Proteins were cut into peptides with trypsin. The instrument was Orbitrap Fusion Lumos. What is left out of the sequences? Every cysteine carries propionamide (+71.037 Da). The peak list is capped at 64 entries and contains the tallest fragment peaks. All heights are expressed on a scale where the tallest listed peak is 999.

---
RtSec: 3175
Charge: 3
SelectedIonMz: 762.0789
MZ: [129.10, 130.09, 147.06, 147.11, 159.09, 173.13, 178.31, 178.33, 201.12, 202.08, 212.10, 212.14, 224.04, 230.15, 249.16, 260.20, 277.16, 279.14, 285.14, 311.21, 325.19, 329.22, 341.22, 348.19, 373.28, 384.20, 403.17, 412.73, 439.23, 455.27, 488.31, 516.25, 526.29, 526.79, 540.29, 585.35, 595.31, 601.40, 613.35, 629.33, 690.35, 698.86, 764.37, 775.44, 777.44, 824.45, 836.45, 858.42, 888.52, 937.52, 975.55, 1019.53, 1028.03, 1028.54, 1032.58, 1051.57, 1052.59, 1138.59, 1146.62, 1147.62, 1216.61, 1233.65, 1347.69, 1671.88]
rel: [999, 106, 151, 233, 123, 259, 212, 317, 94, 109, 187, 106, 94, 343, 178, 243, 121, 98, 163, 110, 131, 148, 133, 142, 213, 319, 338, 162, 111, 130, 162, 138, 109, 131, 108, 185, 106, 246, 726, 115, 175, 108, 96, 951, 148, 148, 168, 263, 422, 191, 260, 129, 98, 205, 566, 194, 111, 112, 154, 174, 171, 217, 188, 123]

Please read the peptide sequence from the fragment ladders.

Precursor: m/z 762.0789; charge: 3+; neutral mass: 2283.215 Da.

Series: y; read from: C-terminus; start: water plus a proton (19.018):
y1 147.11: +128.09 = K
y2 260.20: +113.09 = L/I
y3 373.28: +113.08 = L/I
y4 488.31: +115.03 = D
y5 601.40: +113.09 = L/I
y6 775.44: +174.04 = C(+71.04)
y7 888.52: +113.08 = L/I
y8 975.55: +87.03 = S
y9 1032.58: +57.03 = G
y10 1146.62: +114.04 = N
y11 1233.65: +87.03 = S
y12 1347.69: +114.04 = N
y ion 1671.88: +324.19 = an unresolved gap
Last y ion to MH+: 612.34 = an unresolved gap

The b ladder begins at 1.007 (a proton) and is read from the N-terminus:
b2 230.15: +229.14 = a gap that could be K + T
b3 329.22: +99.07 = V
b5 613.35: +284.13 = a gap that could be F + H
b7 824.45: +211.10 = a gap that could be N + P
b8 937.52: +113.07 = L/I
b9 1051.57: +114.05 = N
b10 1138.59: +87.02 = S

Sequence with mass gaps: {229.14}V{284.13}{211.10}LNSNGSLCLDLLK. L stands for leucine or isoleucine, which have the same mass.

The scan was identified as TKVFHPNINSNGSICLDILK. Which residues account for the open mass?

- TK: calculated 229.143, observed 229.14
- FH: calculated 284.127, observed 284.13
- PN: calculated 211.096, observed 211.10
The whole peptide comes to 2283.205 Da, against 2283.215 measured.

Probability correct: 0.99
Assigned peaks:
- 147.11: y1
- 260.20: y2
- 373.28: y3
- 488.31: y4
- 601.40: y5
- 775.44: y6
- 888.52: y7
- 975.55: y8
- 1032.58: y9
- 1146.62: y10
- 1233.65: y11
- 1347.69: y12
- 1671.88: y15
- 836.45: y15++
- 1028.03: y18++
- 230.15: b2
- 329.22: b3
- 613.35: b5
- 824.45: b7
- 412.73: b7++
- 937.52: b8
- 1051.57: b9
- 526.29: b9++
- 1138.59: b10
- 698.86: b13++
- 129.10: y1-H2O
- 130.09: y1-NH3
- 1216.61: y11-NH3
- 1019.53: y18-NH3++
- 212.14: b2-H2O
- 311.21: b3-H2O
- 690.35: b13-NH3++
- 585.35: a5
- 173.13: internal SI-CO
- 201.12: internal SI
- 202.08: internal NS
- 212.10: internal PN
- 285.14: internal FH
- 325.19: internal PNI
- 384.20: internal VFH
- 403.17: internal CLD
- 439.23: internal PNIN
- 516.25: internal ICLD
- 526.79: b9++ M+1
- 1028.54: y18++ M+1
- 1147.62: y10 M+1